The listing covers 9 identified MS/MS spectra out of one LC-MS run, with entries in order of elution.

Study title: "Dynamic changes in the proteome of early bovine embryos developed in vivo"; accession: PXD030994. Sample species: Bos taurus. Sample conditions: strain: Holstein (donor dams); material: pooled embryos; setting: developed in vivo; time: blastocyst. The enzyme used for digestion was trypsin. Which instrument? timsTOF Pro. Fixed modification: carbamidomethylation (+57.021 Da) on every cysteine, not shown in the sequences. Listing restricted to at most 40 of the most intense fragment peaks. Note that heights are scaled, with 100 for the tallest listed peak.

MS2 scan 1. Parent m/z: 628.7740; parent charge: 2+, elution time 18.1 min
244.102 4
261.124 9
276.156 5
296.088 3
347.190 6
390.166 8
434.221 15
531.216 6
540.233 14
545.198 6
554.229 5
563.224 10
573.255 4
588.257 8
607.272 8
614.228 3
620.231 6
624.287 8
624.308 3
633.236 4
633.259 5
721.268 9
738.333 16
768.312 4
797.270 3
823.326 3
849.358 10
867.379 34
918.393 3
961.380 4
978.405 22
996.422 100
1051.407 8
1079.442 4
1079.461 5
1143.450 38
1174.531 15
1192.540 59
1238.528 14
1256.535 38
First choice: IM[+15.9949]AQM[+15.9949]SEMQR [high]
Fragment assignments:
mz,ion
261.12,b2
390.17,y6-H2O(2+)
434.22,y3
563.22,y9-H2O(2+)
633.26,y5-NH3
823.33,b7
978.41,y8-H2O
996.42,y8
1143.45,y9
1256.54,p

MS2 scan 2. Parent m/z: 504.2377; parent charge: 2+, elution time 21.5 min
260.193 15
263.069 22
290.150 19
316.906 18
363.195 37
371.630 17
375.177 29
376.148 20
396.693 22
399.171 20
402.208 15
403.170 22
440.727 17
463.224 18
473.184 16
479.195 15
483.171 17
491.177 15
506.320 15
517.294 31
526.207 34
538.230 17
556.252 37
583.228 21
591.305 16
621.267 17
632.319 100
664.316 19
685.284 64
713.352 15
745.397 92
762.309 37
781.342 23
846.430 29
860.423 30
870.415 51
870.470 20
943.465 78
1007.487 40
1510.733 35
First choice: M[+15.9949]DLDEQLK [very high]
Fragment assignments:
mz,ion
260.19,y2
263.07,b2
376.15,b3
473.18,internal-DLDE
491.18,b4
517.29,y4
632.32,y5
745.40,y6
860.42,y7

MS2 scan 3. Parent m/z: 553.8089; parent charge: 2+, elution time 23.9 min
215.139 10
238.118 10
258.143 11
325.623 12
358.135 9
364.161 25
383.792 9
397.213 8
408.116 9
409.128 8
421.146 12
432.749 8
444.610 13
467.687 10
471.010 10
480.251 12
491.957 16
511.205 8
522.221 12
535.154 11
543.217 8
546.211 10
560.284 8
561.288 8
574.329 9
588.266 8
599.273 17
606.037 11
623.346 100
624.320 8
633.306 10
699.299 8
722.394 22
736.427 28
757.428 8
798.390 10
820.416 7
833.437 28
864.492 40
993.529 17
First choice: LEQLPEHIK [very high]
Fragment assignments:
mz,ion
215.14,a2
364.16,internal-PEH
432.75,y7(2+)
623.35,y5
736.43,y6
864.49,y7
993.53,y8

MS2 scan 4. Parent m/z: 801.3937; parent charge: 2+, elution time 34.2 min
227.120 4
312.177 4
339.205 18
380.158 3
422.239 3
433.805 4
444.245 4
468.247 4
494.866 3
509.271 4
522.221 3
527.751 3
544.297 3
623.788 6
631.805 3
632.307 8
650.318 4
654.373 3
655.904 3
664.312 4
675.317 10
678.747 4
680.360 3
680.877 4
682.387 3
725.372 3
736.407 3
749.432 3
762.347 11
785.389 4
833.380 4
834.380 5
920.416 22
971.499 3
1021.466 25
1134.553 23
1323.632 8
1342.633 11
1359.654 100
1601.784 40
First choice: LEPQLTSASEYAHR [very high]
Fragment assignments:
mz,ion
312.18,y2
468.25,b4
631.81,y11(2+)
675.32,y5
762.35,y6
833.38,y7
920.42,y8
1021.47,y9
1134.55,y10
1342.63,y12-NH3
1359.65,y12
1601.78,p

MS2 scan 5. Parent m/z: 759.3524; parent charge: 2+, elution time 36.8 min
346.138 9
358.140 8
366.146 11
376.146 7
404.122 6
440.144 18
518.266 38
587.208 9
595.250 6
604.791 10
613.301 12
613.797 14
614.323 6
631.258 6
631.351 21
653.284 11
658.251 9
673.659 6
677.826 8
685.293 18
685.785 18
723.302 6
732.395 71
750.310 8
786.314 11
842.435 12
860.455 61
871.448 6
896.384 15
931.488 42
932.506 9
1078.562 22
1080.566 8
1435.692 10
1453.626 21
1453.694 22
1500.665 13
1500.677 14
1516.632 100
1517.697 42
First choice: YEM[+15.9949]FAQTLQQSR [very high]
Fragment assignments:
mz,ion
366.15,internal-M[+15.9949]FA
376.15,b3-CH4SO
440.14,b3
518.27,y4
587.21,b4
604.79,y10-NH3(2+)
613.30,y10(2+)
613.80,y10(2+)+i
614.32,y5-NH3
631.35,y5
658.25,b5
677.83,y11(2+)
732.40,y6
786.31,b6
842.44,y7-H2O
860.46,y7
931.49,y8
1078.56,y9
1517.70,p

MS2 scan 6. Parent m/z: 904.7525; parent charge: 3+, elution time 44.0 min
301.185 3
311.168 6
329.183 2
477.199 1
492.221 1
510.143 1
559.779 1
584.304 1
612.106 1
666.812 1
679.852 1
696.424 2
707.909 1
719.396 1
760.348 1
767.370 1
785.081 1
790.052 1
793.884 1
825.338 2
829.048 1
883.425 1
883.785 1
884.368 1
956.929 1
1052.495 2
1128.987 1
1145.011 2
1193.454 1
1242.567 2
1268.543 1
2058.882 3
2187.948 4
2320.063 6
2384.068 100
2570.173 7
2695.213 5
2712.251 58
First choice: AASVPVEFQEHHLSEVQNM[+15.9949]ASEEK [high]
Fragment assignments:
mz,ion
301.19,a4
311.17,b4-H2O
329.18,b4
492.22,y4
666.81,b12(2+)
760.35,y7-CH4SO
883.43,p-CH4SO(3+)
2058.88,y17
2187.95,y18
2320.06,y20-CH4SO
2384.07,y20
2570.17,y22
2712.25,p

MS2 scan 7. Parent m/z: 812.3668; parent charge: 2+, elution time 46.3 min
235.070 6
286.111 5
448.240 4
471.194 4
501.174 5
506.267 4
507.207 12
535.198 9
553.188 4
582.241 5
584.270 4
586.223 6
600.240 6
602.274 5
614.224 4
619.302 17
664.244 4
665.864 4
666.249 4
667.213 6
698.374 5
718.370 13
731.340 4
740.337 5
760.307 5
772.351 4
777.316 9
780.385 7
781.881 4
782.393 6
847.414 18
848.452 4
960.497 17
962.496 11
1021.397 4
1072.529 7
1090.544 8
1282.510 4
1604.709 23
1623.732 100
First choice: M[+15.9949]SGGWELEVNGTEAK [high]
Fragment assignments:
mz,ion
448.24,y4
471.19,b5-CH4SO
535.20,b5
600.24,b6-CH4SO
602.27,y6-NH3
619.30,y6
664.24,b6
718.37,y7
777.32,b7
847.41,y8
960.50,y9
1623.73,p

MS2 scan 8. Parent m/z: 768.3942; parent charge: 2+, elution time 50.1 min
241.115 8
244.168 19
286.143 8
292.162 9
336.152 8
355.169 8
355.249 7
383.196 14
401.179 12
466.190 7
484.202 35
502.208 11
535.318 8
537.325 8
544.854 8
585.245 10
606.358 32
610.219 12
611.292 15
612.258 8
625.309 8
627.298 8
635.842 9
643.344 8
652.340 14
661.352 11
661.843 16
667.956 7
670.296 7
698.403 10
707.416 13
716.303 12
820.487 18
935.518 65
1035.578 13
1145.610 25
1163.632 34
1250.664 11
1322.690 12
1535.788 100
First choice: DVASEVDLTAYKPK [very high]
Fragment assignments:
mz,ion
244.17,y2
286.14,b3
336.15,internal-TAY
484.20,b5-H2O
502.21,b5
535.32,y4
606.36,y5
652.34,y12-H2O(2+)
661.35,y12(2+)
707.42,y6
716.30,b7
820.49,y7
935.52,y8
1145.61,y10-H2O
1163.63,y10
1250.66,y11
1535.79,p

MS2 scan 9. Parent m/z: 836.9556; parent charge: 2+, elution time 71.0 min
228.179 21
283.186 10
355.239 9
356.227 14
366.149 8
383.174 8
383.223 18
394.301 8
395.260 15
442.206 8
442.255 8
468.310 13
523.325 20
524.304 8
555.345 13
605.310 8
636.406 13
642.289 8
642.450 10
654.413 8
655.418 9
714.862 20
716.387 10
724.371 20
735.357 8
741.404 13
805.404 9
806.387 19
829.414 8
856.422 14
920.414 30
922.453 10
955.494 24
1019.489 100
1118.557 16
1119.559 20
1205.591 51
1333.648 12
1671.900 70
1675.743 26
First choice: LLLQSVVDANM[+15.9949]NALR [high]
Fragment assignments:
mz,ion
468.31,b4
555.35,b5
636.41,b6-H2O
654.41,b6
714.86,y13-H2O(2+)
805.40,y7
856.42,y8-CH4SO
920.41,y8
955.49,y9-CH4SO
1019.49,y9
1118.56,y10
1119.56,y10+i
1205.59,y11
1333.65,y12